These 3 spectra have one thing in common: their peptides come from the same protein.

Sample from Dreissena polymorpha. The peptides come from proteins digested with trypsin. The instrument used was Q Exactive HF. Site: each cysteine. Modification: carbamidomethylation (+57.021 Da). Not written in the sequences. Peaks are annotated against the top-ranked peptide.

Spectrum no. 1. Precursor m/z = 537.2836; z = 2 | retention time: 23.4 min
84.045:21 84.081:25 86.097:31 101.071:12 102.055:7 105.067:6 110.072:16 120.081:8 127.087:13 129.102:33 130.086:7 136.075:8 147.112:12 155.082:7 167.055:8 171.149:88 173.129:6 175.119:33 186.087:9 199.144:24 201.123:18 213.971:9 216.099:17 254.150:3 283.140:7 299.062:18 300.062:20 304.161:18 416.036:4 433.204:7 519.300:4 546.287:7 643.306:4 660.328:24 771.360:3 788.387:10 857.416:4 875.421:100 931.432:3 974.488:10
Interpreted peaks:
175.119  y1+ +R
304.161  y2+ +E
433.204  y3+ +E
546.287  y4+ +L
660.328  y5+ +N
788.387  y6+ +Q
875.421  y7+ +S
974.488  y8+ +V
199.144  b2+ +VV
643.306  y5-NH3+
771.360  y6-NH3+
857.416  y7-H2O+
171.149  a2+
216.099  internal SQ
84.045  imm E-H2O
86.097  imm L/I
101.071  imm Q
102.055  imm E
Candidate peptides: {"VVSQNLEER": "99%"}

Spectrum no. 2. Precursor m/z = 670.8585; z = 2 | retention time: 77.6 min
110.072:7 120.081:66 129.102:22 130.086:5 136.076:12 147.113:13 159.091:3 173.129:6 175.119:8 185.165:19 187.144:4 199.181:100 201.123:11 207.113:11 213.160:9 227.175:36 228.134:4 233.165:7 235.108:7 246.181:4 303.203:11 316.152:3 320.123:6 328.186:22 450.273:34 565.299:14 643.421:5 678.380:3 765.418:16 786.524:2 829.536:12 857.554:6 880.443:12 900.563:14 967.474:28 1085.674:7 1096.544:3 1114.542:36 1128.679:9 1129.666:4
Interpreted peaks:
147.113  y1+ +K
246.181  y2+ +V
303.203  y3+ +G
450.273  y4+ +F
565.299  y5+ +D
678.380  y6+ +I
765.418  y7+ +S
880.443  y8+ +D
967.474  y9+ +S
1114.542  y10+ +F
227.175  b2+ +LI
129.102  y1-H2O+
130.086  y1-NH3+
199.181  a2+
173.129  internal SI-CO
201.123  internal SI
207.113  internal FS-CO
235.108  internal FS
316.152  internal DSI
320.123  internal DFG
120.081  imm F
Candidate peptides: {"LIFSDSIDFGVK": "99%"}

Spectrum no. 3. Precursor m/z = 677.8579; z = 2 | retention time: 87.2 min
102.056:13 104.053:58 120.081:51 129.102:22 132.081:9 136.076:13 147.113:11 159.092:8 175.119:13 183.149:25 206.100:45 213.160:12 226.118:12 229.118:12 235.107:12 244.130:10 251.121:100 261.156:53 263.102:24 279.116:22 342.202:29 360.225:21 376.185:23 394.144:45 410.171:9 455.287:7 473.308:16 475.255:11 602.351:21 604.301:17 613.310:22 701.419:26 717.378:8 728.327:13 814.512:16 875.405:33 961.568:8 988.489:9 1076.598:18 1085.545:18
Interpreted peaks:
147.113  y1+ +K
261.156  y2+ +N
360.225  y3+ +V
473.308  y4+ +L
602.351  y5+ +E
701.419  y6+ +V
961.568  y8+ +FL
1076.598  y9+ +D
279.116  b2+ +MF
394.144  b3+ +D
129.102  y1-H2O+
244.130  y2-NH3+
251.121  a2+
213.160  internal LV
229.118  internal VE
235.107  internal FD-CO
263.102  internal FD
342.202  internal LVE
376.185  internal DFL
410.171  internal FDF
455.287  internal LVEL
475.255  internal DFLV
102.056  imm E
104.053  imm M
120.081  imm F
Candidate peptides: {"MFDFLVELVNK": "99%"}

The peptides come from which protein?
Uncharacterized protein (DPMN_114026, A0A9D4KJ51).

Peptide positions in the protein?
VVSQNLEER (176-184), MFDFLVELVNK (340-350), LIFSDSIDFGVK (848-859).

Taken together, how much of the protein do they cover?
Residues covered: 32; residues in the protein: 1085; coverage: 3%.